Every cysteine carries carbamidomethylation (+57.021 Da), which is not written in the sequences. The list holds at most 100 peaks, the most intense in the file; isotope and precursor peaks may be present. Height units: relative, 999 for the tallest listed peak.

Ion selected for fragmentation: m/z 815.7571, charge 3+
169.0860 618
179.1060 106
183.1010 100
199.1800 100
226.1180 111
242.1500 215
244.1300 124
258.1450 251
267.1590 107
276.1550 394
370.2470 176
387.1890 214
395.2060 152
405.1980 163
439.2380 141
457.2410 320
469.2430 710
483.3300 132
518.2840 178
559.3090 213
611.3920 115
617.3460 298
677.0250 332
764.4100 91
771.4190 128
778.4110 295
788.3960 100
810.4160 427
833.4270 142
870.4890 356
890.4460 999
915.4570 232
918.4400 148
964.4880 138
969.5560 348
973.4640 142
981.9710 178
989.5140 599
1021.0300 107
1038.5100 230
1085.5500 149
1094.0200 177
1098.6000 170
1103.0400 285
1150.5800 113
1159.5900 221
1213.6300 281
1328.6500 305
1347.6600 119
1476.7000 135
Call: KLQIQCVVEDDKVGTDVLEEK
Conf.: 99%
Elemental formula: C104H177N27O38S
Intensity explained: 65%
Cleavages seen: 16 of 20
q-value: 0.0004
Measured neutral mass: 2444.249 Da
Stretches of unproven order: K1-Q3, T15-D16, E20-K21
Explained peaks: 276.1550 -> y2, 405.1980 -> y3, 518.2840 -> y4, 617.3460 -> y5, 833.4270 -> y7, 890.4460 -> y8, 989.5140 -> y9, 559.3090 -> y10^2, 1347.6600 -> y12, 1476.7000 -> y13, 788.3960 -> y14^2, 981.9710 -> y17^2, 1038.5100 -> y18^2, 370.2470 -> b3, 483.3300 -> b4, 611.3920 -> b5, 771.4190 -> b6, 870.4890 -> b7, 969.5560 -> b8, 1098.6000 -> b9, 1213.6300 -> b10, 1328.6500 -> b11, 778.4110 -> b13^2, 964.4880 -> b17^2, 1021.0300 -> b18^2, 1085.5500 -> b19^2, 258.1450 -> y2-H2O, 387.1890 -> y3-H2O, 973.4640 -> y17-NH3^2, 1094.0200 -> y19-NH3^2, 1150.5800 -> y20-NH3^2, 242.1500 -> int LQ, 244.1300 -> int DK

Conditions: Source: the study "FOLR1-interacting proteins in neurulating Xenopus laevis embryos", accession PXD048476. Material from Xenopus laevis was analysed. The protease here was trypsin. Acquisition was done on Q Exactive.